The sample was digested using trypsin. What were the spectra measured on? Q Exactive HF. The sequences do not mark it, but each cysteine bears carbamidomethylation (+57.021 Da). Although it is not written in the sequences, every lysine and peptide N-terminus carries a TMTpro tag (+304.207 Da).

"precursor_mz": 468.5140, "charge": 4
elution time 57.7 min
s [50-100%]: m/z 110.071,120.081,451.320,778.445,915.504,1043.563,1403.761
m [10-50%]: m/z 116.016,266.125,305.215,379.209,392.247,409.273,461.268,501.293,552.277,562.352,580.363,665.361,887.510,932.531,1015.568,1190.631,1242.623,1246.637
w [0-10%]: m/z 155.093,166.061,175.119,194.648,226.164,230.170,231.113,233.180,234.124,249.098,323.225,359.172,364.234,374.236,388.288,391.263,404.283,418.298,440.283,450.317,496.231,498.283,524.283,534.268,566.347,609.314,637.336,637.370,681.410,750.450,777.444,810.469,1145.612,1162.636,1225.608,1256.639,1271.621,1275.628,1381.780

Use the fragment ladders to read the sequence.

Converting the precursor at m/z 468.5140 (4+) to neutral mass gives 1870.027 Da.

We read the y series from the C-terminus, starting from water plus a proton (19.018):
y1 451.320: +432.302 = K(+304.21)
y2 580.363: +129.043 = E
y3 681.410: +101.047 = T
From the final y ion to the whole peptide (MH+): 1189.62 = unidentified residues

b ladder, read from the N-terminal end, beginning with a proton (1.007):
b1 392.247: +391.240 = S with the terminal +304.21
b2 552.277: +160.030 = C(+57.02)
b3 665.361: +113.084 = L/I
b4 778.445: +113.084 = L/I
b5 915.504: +137.059 = H
b6 1043.563: +128.059 = Q
b7 1190.631: +147.068 = F
The last b ion falls 662.39 short of MH+ minus water, which corresponds to unidentified residues

Peptide matched to the spectrum: SCLLHQFTEK, computed mass 1870.027 Da. The steps do not tell L from I, so the letters chosen there are not shown by the ladders.

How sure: 0.99
Ions assigned:
Imm-H	110.071
Imm-F	120.081
y1^2+	226.164
internal-HQ	266.125
intact tag	305.215
internal-LLH	364.234
internal-LHQ	379.209
b1	392.247
y1	451.320
a2	524.283
b2-18	534.268
b2	552.277
y2-18	562.352
y2	580.363
b8-18^2+	637.336
a3	637.370
b3	665.361
y3	681.410
a4	750.450
b4	778.445
y4-18	810.469
a5	887.510
b5	915.504
a6	1015.568
b6	1043.563
a7	1162.636
b7	1190.631